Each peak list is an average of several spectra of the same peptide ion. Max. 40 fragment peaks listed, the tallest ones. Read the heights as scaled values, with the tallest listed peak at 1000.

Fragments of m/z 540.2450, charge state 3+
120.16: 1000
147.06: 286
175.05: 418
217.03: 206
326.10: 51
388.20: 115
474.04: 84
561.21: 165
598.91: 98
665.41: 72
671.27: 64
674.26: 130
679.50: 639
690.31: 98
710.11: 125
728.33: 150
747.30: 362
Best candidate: FNGSNGGTHGSADLER
Confidence: 90%
PTMs: none
Molecular formula: C65H99N23O26
Theoretical neutral mass: 1617.7132 Da
Annotated peaks: F immonium 120.16 | y1 175.05 | b4-H2O 388.20 | y14-NH3²⁺ 671.27 | y14²⁺ 679.50 | y6 690.31 | y7 747.30

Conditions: The sample originates from Zea mays. For these spectra the fragmentation method was HCD. Fragment tolerance: 0.5 m/z.